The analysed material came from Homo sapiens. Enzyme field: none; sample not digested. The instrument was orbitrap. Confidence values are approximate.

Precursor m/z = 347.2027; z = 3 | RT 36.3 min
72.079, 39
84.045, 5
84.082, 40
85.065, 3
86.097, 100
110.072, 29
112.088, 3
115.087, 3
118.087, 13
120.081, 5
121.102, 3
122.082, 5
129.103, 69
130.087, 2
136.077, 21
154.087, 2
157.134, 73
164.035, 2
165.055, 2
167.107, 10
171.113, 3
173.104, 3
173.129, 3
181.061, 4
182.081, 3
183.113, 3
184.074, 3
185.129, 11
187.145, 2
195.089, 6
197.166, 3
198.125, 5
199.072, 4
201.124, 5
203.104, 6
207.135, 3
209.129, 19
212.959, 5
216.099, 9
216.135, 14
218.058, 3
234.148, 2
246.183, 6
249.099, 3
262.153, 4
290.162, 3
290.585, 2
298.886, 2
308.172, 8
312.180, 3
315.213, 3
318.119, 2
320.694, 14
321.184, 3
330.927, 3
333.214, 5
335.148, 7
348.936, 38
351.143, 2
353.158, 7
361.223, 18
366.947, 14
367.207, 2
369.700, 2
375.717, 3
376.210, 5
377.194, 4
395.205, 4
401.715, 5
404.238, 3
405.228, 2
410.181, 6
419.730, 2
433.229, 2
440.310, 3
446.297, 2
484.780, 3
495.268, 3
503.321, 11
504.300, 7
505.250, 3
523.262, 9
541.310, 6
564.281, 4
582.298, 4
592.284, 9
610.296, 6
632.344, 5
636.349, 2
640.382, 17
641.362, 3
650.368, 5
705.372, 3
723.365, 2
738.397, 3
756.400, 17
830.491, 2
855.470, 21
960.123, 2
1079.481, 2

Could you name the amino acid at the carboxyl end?
Valine, V.

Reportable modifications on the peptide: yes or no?
No reportable modification.

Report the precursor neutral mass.
1038.586 Da, i.e. (m/z − 1.00728) × 3.

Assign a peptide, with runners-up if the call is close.
ALSQHGLSKV
Probability: 99%

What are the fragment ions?
  118.087 y1 +V
  246.183 y2 +K
  333.214 y3 +S
  167.107 y3++
  446.297 y4 +L
  503.321 y5 +G
  640.382 y6 +H
  320.694 y6++
  855.470 y8 +SQ
  484.780 y9++ +L
  185.129 b2 +AL
  312.180 y6-NH3++
  375.717 y7-H2O++
  376.210 y7-NH3++
  419.730 y8-NH3++
  157.134 a2
  171.113 int. GL
  173.129 int. LS-CO
  183.113 int. LS-H2O
  195.089 int. HG
  198.125 int. SK-H2O
  201.124 int. LS
  216.099 int. SQ
  216.135 int. SK
  308.172 int. HGL
  335.148 int. SQH-H2O
  353.158 int. SQH
  395.205 int. HGLS
  410.181 int. SQHG
  72.079 V immonium
  84.045 Q-NH3 immonium
  84.082 K-NH3 immonium
  86.097 L/I immonium
  110.072 H immonium

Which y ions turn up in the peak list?
y1, y2, y3, y4, y5, y6, y8 and y9.